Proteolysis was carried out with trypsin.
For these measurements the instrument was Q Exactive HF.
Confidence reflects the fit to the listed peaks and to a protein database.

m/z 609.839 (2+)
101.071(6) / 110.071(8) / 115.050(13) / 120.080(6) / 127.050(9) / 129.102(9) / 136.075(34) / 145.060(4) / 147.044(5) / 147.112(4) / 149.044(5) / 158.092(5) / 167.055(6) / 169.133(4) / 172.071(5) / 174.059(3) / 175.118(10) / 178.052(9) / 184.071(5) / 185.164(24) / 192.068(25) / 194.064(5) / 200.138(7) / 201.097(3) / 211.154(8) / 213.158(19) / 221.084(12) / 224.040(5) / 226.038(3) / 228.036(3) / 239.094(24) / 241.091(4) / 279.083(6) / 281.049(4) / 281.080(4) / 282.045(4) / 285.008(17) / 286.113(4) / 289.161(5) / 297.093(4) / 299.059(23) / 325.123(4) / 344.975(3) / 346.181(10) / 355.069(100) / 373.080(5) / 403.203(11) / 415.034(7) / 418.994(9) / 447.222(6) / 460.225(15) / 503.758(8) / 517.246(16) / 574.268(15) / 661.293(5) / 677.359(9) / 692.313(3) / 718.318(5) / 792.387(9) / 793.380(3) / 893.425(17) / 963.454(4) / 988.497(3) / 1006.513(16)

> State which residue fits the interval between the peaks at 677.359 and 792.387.
gap=115.028; residue=aspartate (D); residue mass=115.027

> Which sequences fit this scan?
LVLTDSTGEKR
Certainty: 0.99
Other possibilities: none

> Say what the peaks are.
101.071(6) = ? / 110.071(8) = ? / 115.050(13) = ? / 120.080(6) = ? / 127.050(9) = ? / 129.102(9) = ? / 136.075(34) = ? / 145.060(4) = ? / 147.044(5) = ? / 147.112(4) = ? / 149.044(5) = ? / 158.092(5) = y1-NH3 / 167.055(6) = ? / 169.133(4) = ? / 172.071(5) = ? / 174.059(3) = ? / 175.118(10) = y1 / 178.052(9) = ? / 184.071(5) = ? / 185.164(24) = a2 / 192.068(25) = ? / 194.064(5) = ? / 200.138(7) = ? / 201.097(3) = ? / 211.154(8) = ? / 213.158(19) = b2 / 221.084(12) = ? / 224.040(5) = ? / 226.038(3) = ? / 228.036(3) = ? / 239.094(24) = ? / 241.091(4) = ? / 279.083(6) = ? / 281.049(4) = ? / 281.080(4) = ? / 282.045(4) = ? / 285.008(17) = ? / 286.113(4) = ? / 289.161(5) = ? / 297.093(4) = ? / 299.059(23) = ? / 325.123(4) = ? / 344.975(3) = ? / 346.181(10) = ? / 355.069(100) = ? / 373.080(5) = ? / 403.203(11) = ? / 415.034(7) = ? / 418.994(9) = ? / 447.222(6) = y8++ / 460.225(15) = ? / 503.758(8) = y9++ / 517.246(16) = ? / 574.268(15) = ? / 661.293(5) = ? / 677.359(9) = y6 / 692.313(3) = ? / 718.318(5) = ? / 792.387(9) = y7 / 793.380(3) = ? / 893.425(17) = y8 / 963.454(4) = ? / 988.497(3) = y9-H2O / 1006.513(16) = y9